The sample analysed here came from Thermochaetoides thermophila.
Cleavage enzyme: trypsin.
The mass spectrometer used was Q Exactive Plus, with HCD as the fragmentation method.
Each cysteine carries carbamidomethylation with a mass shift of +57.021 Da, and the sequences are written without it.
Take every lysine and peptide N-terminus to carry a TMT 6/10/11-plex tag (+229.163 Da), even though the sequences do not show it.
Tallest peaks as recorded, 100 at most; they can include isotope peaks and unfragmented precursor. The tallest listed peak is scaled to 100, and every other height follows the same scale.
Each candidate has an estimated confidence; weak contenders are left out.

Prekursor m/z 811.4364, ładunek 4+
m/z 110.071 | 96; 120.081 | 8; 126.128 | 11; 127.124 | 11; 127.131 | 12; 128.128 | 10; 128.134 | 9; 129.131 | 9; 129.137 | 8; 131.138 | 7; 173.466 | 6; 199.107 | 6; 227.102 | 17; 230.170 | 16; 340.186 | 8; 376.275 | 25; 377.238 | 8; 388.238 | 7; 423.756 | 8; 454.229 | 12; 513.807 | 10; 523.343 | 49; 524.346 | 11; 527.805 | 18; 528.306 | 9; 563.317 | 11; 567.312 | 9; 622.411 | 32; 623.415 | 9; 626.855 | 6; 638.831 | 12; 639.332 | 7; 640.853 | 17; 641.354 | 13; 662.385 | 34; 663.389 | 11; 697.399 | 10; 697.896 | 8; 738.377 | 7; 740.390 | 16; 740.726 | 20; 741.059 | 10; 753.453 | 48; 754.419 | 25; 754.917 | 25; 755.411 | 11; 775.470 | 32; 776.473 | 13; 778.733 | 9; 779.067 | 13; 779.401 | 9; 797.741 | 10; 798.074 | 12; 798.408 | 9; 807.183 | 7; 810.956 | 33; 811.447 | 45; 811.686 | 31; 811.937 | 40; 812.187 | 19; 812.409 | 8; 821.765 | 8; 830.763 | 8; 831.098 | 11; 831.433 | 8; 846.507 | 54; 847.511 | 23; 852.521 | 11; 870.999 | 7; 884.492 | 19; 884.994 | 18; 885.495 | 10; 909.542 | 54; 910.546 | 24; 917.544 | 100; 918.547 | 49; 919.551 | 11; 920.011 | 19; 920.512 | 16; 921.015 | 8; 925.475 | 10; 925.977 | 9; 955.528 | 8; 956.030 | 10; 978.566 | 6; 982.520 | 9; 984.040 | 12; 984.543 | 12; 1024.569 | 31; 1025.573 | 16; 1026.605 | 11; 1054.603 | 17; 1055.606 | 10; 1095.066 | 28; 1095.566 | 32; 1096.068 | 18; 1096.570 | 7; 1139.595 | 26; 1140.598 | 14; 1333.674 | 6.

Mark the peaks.
y1: 376.275
y2: 523.343
y3: 622.411
y4: 753.453
y5: 852.521
y6: 909.542
y7: 1024.569
y8: 1139.595
y9++: 638.831
y10: 1333.674
y12++: 738.377
y15++: 925.475
y18++: 1095.066
b1: 377.238
b2: 563.317
b3: 662.385
b4: 775.470
b5: 846.507
b6: 917.544
b7: 1054.603
b7++: 527.805
b9++: 640.853
b10++: 697.399
b11++: 754.419
b13++: 884.492
b14++: 920.011
b15++: 955.528
b16++: 984.040
b18+++: 740.390
b19+++: 778.733
b20+++: 797.741
b21+++: 830.763
a7: 1026.605
precursor-NH3++++: 807.183
int(PE-CO): 199.107
int(PE): 227.102
int(PEI): 340.186
int(PEIN): 454.229
int(PEINL): 567.312
imm(H): 110.071
imm(F): 120.081
intact tag: 230.170
reporter ion: 126.128
reporter ion: 127.124
reporter ion: 127.131
reporter ion: 128.128
reporter ion: 128.134
reporter ion: 129.131
reporter ion: 129.137
reporter ion: 131.138
y2 isotope: 524.346
b7++ isotope: 528.306
y3 isotope: 623.415
y9++ isotope: 639.332
b9++ isotope: 641.354
b3 isotope: 663.389
b10++ isotope: 697.896
b18+++ isotope: 740.726
b18+++ 2nd isotope: 741.059
b11++ isotope: 754.917
b4 isotope: 776.473
b19+++ isotope: 779.067
b19+++ 2nd isotope: 779.401
b20+++ isotope: 798.074
b20+++ 2nd isotope: 798.408
b21+++ isotope: 831.098
b21+++ 2nd isotope: 831.433
b5 isotope: 847.511
b13++ isotope: 884.994
b13++ 2nd isotope: 885.495
y6 isotope: 910.546
b6 isotope: 918.547
b6 2nd isotope: 919.551
b14++ isotope: 920.512
b14++ 2nd isotope: 921.015
y15++ isotope: 925.977
b15++ isotope: 956.030
b16++ isotope: 984.543
y7 isotope: 1025.573
b7 isotope: 1055.606
y18++ isotope: 1095.566
y18++ 2nd isotope: 1096.068
y18++ 3rd isotope: 1096.570
y8 isotope: 1140.598

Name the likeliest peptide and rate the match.
FWVIAAHPEINLFAAGHDN[Deamidated]GVMVFK
ID confidence: 99%

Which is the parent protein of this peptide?
Coatomer subunit alpha (CTHT_0049000, G0SB59, Chaetomium thermophilum), residues 299 to 323.